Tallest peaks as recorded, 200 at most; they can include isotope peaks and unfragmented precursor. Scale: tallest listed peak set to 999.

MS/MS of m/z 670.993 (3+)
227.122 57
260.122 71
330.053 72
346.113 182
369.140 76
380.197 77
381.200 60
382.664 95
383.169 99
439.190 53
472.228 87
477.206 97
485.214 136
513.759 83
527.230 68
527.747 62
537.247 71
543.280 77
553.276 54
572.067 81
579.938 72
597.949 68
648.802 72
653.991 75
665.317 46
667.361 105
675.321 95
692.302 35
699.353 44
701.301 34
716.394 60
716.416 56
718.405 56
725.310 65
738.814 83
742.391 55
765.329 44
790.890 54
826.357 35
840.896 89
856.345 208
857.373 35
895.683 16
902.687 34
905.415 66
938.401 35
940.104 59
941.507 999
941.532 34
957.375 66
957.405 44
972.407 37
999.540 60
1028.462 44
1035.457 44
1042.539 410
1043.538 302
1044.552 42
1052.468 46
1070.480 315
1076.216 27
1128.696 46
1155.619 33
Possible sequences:
1. ELHGQC[+57.0215]MITPQAQQEIK [very likely, 90%]
Monoisotopic mass: 2009.9663 Da
Intensity explained: 48%
Species: Flavobacterium johnsoniae
Precursor neutral mass: 2009.957 Da
Residues whose order the peaks leave open: E1-H3, G4-C6, P10-Q11, A12-K17
Peak labels: y8 941.507 | y9 1042.539 | b9 1070.480 | y9 13C 1043.538 | b7 856.345 | b8^2 485.214 | b3 380.197 | b9-NH3^2 527.230 | b6 725.310 | y6 716.394 | PQAQQ internal 553.276 | precursor-NH3^3 665.317 | b9-H2O 1052.468 | y10 1155.619

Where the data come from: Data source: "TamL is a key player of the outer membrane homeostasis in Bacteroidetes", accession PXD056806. Source organism: Flavobacterium johnsoniae. Recorded for this sample: medium: CYE medium. Proteins were proteolysed with trypsin. Acquisition was done on timsTOF Pro.